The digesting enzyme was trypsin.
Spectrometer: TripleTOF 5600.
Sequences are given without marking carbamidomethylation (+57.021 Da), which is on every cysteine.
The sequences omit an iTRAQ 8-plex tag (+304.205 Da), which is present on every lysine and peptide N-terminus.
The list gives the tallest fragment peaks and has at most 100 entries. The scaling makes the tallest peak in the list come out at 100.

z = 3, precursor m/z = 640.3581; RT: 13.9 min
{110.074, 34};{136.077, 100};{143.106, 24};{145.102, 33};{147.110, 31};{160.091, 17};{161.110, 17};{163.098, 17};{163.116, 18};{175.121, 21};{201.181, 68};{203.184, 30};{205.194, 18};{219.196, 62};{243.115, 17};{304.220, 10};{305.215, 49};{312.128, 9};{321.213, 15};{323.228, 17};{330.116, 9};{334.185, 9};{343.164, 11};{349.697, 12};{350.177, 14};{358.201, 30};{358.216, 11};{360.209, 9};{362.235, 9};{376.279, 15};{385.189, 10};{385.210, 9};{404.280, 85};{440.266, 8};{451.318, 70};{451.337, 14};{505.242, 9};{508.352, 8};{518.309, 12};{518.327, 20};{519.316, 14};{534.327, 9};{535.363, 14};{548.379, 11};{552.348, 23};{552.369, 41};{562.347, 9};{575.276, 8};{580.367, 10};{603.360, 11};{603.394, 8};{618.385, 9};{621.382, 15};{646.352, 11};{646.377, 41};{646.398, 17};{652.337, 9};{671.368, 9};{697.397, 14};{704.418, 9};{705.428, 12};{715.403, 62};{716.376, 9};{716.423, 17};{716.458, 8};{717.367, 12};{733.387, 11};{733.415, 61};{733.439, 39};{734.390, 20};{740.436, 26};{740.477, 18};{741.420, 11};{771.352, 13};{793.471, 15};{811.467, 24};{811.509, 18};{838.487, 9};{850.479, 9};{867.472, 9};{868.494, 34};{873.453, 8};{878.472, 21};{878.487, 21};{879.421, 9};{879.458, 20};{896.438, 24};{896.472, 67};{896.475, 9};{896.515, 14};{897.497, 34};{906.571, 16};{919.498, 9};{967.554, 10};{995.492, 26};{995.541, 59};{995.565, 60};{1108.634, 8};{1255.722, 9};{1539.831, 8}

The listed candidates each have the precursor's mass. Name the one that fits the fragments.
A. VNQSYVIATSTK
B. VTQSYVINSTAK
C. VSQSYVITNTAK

(A)

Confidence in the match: high, 99%
Peak labels: immonium Y 136.077; intact tag 305.215; a1 376.279; b1 404.280; y1 451.318; b2 518.327; y2 552.369; a3 618.385; y3-H2O 621.382; b3 646.377; b4-H2O 715.403; b4-NH3 716.376; b4 733.415; y4 740.436; y5-H2O 793.471; y5 811.467; b5-H2O 878.472; b5-NH3 879.458; b5 896.475; y6-H2O 906.571; a6 967.554; b6 995.541; b7 1108.634; y9-H2O 1255.722